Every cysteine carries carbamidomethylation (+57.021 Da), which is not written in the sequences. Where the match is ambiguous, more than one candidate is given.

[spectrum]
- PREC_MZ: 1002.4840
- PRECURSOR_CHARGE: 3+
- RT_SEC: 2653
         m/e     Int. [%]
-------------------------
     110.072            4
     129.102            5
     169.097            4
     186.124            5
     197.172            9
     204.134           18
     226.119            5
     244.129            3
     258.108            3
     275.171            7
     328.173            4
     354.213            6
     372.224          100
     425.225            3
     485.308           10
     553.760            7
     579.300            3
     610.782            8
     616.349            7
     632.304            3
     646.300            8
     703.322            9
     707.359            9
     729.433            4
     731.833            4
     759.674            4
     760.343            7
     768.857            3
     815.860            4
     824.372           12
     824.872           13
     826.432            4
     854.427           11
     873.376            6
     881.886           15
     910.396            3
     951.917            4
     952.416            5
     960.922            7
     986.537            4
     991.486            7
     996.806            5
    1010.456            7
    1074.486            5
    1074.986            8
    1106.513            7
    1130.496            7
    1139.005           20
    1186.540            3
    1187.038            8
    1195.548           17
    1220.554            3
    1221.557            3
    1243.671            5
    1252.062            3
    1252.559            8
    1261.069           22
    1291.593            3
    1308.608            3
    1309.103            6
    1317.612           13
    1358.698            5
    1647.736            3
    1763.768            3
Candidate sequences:
1. GRGGPPGQFHDNANGGQN[Deamidated]GTVQEIMIPAGK (prob. 0.99)
Explained intensity: 95%
Protein match: Far upstream element-binding protein 2 (KHSRP, Q92945)
Position in protein: 215-244
Taxon: Homo sapiens
Measured neutral mass: 3004.430 Da
Residues the ladder does not order: G1-G4, P6-G7, G29-K30
Ion assignments: [(110.072, "H immonium"), (129.102, "y1-H2O"), (169.097, "int PA"), (186.124, "y2-H2O"), (204.134, "y2"), (226.119, "int PAG"), (258.108, "int QE"), (275.171, "y3"), (328.173, "b4"), (354.213, "y4-H2O"), (372.224, "y4"), (425.225, "b5"), (485.308, "y5"), (553.760, "b11^2"), (579.300, "b7"), (610.782, "b12^2"), (616.349, "y6"), (646.300, "b13^2"), (703.322, "b14^2"), (707.359, "b8"), (729.433, "y7"), (731.833, "b15^2"), (760.343, "b16^2"), (815.860, "b17-NH3^2"), (824.372, "b17^2"), (824.872, "b17^2 M+1"), (826.432, "a9"), (854.427, "b9"), (873.376, "b18-NH3^2"), (881.886, "b18^2"), (910.396, "b19^2"), (951.917, "b20-H2O^2"), (952.416, "b20-NH3^2"), (960.922, "b20^2"), (986.537, "y9"), (991.486, "b10"), (996.806, "prec-NH3^3"), (1010.456, "b21^2"), (1074.486, "b22^2"), (1074.986, "b22^2 M+1"), (1106.513, "b11"), (1130.496, "b23-NH3^2"), (1139.005, "b23^2"), (1186.540, "b24-H2O^2"), (1187.038, "b24-NH3^2"), (1195.548, "b24^2"), (1220.554, "b12"), (1221.557, "b12 M+1"), (1243.671, "y12"), (1252.062, "b25-H2O^2"), (1252.559, "b25-NH3^2"), (1261.069, "b25^2"), (1291.593, "b13"), (1308.608, "b26-H2O^2"), (1309.103, "b26-NH3^2"), (1317.612, "b26^2"), (1358.698, "y13"), (1647.736, "b17")]

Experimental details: Derived from Homo sapiens. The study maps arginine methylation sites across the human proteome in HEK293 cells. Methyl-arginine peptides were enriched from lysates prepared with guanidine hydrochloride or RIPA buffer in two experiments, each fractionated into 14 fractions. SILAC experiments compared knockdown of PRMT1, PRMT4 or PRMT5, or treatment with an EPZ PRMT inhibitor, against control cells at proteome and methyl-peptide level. Experimental condition: strain: HEK293; material: cells; fraction: 06. The proteins had been digested by trypsin. The spectra were recorded with HCD fragmentation.